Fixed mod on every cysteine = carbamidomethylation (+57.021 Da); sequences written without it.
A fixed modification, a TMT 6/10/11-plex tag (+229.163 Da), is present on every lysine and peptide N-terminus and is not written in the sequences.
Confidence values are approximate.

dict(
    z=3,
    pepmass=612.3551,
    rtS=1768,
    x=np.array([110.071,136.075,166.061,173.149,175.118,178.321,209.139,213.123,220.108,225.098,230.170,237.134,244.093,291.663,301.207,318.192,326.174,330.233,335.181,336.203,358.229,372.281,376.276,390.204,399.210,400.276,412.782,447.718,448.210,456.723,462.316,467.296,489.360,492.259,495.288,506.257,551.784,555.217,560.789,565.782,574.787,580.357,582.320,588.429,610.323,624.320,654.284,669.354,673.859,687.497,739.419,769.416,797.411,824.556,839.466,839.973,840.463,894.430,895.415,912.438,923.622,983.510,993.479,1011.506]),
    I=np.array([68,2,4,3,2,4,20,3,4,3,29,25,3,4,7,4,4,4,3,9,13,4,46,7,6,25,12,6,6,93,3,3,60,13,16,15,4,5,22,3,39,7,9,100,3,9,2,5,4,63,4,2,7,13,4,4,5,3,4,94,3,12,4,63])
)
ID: QHSSQDVHVVLK - high, 99%
Formula: C75[13C]8H137N21[15N]2O23; Precursor error: -1.7 ppm; Cleavages seen: 11 of 11; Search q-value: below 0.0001; Taxon: Homo sapiens; Observed mass: 1834.043 Da
Assigned peaks: immonium H at 110.07 | internal-VH-CO at 209.14 | internal-HS at 225.10 | tag ion at 230.17 | internal-VH at 237.13 | internal-QD at 244.09 | b3(2+) at 291.66 | b4-H2O(2+) at 326.17 | a1 at 330.23 | b4(2+) at 335.18 | internal-VHV at 336.20 | b1 at 358.23 | y1 at 376.28 | b5-H2O(2+) at 390.20 | b5(2+) at 399.21 | y5(2+) at 412.78 | b6-H2O(2+) at 447.72 | b6-NH3(2+) at 448.21 | b6(2+) at 456.72 | y6(2+) at 462.32 | a2 at 467.30 | y2 at 489.36 | b2 at 495.29 | b7(2+) at 506.26 | b8-H2O(2+) at 565.78 | b8(2+) at 574.79 | b3 at 582.32 | y3 at 588.43 | b9(2+) at 624.32 | b4 at 669.35 | b10(2+) at 673.86 | y4 at 687.50 | y11(2+) at 739.42 | a5 at 769.42 | b5 at 797.41 | y5 at 824.56 | b6-H2O at 894.43 | b6-NH3 at 895.42 | b6 at 912.44 | y6 at 923.62 | a7 at 983.51 | b7 at 1011.51

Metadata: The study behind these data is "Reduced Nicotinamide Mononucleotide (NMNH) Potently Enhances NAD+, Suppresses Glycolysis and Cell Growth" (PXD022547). The sample was taken from Homo sapiens. Conditions of this sample: material: cultured cells. Proteolytic enzyme: trypsin. The peptide ions were fragmented by HCD; the mass spectrometer was Orbitrap Fusion Lumos.